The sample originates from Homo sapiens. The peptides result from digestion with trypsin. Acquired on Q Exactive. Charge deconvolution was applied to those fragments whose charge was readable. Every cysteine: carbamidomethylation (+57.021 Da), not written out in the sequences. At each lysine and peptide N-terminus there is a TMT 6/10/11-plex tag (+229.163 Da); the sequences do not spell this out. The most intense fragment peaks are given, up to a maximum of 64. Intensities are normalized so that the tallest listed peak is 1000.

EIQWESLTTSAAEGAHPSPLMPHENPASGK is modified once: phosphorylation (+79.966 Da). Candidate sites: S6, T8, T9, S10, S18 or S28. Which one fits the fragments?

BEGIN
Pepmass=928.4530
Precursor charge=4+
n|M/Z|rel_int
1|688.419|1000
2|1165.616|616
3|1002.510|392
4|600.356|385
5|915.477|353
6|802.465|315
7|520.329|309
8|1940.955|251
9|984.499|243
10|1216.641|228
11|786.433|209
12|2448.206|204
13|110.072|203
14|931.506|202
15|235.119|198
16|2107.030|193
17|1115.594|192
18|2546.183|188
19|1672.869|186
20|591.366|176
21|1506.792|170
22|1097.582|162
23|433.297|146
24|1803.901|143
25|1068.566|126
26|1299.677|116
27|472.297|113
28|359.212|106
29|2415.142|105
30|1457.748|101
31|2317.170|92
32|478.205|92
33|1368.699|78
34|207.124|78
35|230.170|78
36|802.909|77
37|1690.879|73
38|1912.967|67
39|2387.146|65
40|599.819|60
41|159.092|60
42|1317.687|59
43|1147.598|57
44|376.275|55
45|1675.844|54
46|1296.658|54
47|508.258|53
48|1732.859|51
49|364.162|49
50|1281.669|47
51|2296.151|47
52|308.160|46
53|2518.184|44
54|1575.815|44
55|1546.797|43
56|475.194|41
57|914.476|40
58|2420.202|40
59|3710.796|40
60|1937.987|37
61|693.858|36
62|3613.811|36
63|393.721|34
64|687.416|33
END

A modification at S18 accounts for b13+ at 1675.844, b15+ at 1803.901 and b16+ at 1940.955, whereas one at S10 does not. When tested against b9+ at 1317.687, b15+ at 1803.901 and b16+ at 1940.955, the placement at S18 holds and the placement at T9 does not. The fragment evidence, b8+ at 1216.641, b15+ at 1803.901 and b16+ at 1940.955, agrees with S18 but not with T8. The peptide is EIQWESLTTSAAEGAHPS[+79.9663]PLMPHENPASGK, with the modification on S18.

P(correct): 0.99
Assigned peaks: 376.28 is y1+; 433.30 is y2+; 520.33 is y3+; 591.37 is y4+; 688.42 is y5+; 802.47 is y6+; 931.51 is y7+; 1068.57 is y8+; 1165.62 is y9+; 1296.66 is y10+; 1506.79 is y12+; 359.21 is b1+; 472.30 is b2+; 600.36 is b3+; 786.43 is b4+; 915.48 is b5+; 1002.51 is b6+; 1115.59 is b7+; 1216.64 is b8+; 1317.69 is b9+; 1546.80 is b12+; 1675.84 is b13+; 1732.86 is b14+; 1803.90 is b15+; 1940.96 is b16+; 2415.14 is b20+; 2546.18 is b21+; 914.48 is y7-NH3+; 1147.60 is y9-H2O+; 1575.82 is y13-H3PO4+; 1672.87 is y14-H3PO4+; 1937.99 is y17-H3PO4+; 2296.15 is y21-H3PO4+; 984.50 is b6-H2O+; 1097.58 is b7-H2O+; 1299.68 is b9-H2O+; 1457.75 is b11-H2O+; 2107.03 is b18-H3PO4+; 2317.17 is b20-H3PO4+; 2448.21 is b21-H3PO4+; 1912.97 is a16+; 2387.15 is a20+; 2518.18 is a21+; 3710.80 is parent+; 207.12 is internal HP-CO; 235.12 is internal HP; 364.16 is internal PHE; 475.19 is internal PS[+79.9663]PL; 478.21 is internal PHEN; 110.07 is immonium H; 159.09 is immonium W; 230.17 is cleaved tag